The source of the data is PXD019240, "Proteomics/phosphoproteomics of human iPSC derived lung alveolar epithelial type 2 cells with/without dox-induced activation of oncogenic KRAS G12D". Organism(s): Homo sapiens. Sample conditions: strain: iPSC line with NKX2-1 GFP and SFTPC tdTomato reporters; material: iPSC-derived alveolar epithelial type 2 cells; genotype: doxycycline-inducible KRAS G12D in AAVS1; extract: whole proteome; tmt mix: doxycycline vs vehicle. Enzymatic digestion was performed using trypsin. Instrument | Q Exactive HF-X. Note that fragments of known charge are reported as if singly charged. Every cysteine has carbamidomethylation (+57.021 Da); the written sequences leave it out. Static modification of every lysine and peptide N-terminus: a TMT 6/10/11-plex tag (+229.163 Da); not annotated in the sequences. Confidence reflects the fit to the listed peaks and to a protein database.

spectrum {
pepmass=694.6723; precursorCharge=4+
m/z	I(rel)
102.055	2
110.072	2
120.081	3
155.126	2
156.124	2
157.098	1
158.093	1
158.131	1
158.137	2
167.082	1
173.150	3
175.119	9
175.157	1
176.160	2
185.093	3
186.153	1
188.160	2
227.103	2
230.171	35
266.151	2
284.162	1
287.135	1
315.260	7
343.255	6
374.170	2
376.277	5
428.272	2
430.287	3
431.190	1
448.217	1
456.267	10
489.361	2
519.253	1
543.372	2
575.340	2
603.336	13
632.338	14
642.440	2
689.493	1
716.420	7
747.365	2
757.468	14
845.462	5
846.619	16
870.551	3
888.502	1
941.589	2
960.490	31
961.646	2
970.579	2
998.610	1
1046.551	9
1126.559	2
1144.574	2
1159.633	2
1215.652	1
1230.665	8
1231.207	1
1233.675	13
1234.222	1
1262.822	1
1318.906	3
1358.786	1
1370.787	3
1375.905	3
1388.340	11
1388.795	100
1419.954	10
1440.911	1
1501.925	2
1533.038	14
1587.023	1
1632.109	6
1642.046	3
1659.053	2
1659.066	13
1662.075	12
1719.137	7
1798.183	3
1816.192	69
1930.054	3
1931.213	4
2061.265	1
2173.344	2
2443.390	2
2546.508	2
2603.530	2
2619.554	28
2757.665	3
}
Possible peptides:
  PEFLEDPSVLTKDKLK (confident)
Mods: only the fixed ones
Elemental formula: C117[13C]16H219N23[15N]4O35
Theoretical neutral mass: 2774.6605 Da
Precursor error: -0.1 ppm
Share of listed intensity explained: 47%
Cleavages seen: 14 of 15
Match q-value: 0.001
Protein: Lamina-associated polypeptide 2, isoform alpha (TMPO, P42166)
Location: 2-17
Taxon: Homo sapiens
Observed mass: 2774.660 Da
Order not shown by the fragments: P1-E2
Annotated peaks: 376.277 y1, 489.361 y2, 846.619 y3, 961.646 y4, 1318.906 y5, 1419.954 y6, 1533.038 y7, 1632.109 y8, 1719.137 y9, 1816.192 y10, 1931.213 y11, 2173.344 y13, 456.267 b2, 603.336 b3, 716.420 b4, 845.462 b5, 960.490 b6, 1144.574 b8, 1930.054 b13, 1798.183 y10-H2O, 1126.559 b8-H2O, 428.272 a2, 575.340 a3, 1388.340 precursor^2, 266.151 internal PSV-H2O, 284.162 internal PSV, 102.055 immonium E, 120.081 immonium F, 230.171 cleaved tag